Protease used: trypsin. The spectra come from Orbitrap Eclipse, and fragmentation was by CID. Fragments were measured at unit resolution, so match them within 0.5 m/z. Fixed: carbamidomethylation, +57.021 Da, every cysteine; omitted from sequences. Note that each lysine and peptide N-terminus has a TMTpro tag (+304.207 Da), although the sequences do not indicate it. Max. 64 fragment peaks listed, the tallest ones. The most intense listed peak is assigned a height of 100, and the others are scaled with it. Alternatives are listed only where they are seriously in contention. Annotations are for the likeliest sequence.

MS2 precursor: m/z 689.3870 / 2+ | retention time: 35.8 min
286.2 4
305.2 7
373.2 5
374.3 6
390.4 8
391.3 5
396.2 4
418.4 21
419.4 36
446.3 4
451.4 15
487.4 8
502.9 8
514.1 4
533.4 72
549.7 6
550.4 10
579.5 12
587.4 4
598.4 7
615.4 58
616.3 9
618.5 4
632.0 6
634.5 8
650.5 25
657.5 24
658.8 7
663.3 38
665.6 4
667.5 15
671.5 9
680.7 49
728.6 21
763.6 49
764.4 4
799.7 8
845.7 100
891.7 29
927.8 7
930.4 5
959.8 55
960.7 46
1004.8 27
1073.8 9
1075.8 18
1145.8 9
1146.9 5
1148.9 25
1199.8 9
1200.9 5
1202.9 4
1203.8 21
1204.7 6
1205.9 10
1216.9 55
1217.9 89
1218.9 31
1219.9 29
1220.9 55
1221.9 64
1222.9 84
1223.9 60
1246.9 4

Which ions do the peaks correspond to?
374.3 [y3 +AQR], 487.4 [y4 +L], 615.4 [y5 +Q], 845.7 [y7 +TE], 960.7 [y8 +D], 418.4 [b1 +L], 533.4 [b2 +D], 634.5 [b3 +T], 763.6 [b4 +E], 891.7 [b5 +Q], 1004.8 [b6 +L], 1075.8 [b7 +A], 1203.8 [b8 +Q], 598.4 [y5-NH3], 390.4 [a1], 680.7 [precursor-H2O++], 616.3 [y5 13C], 1204.7 [b8 13C]

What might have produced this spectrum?
1) LDTEQLAQR - near certain, 99%

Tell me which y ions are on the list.
y3, y4, y5, y7 and y8.

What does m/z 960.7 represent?
m/z 960.7 is labelled y8, which refers to the last 8 residues (DTEQLAQR), charge 1+.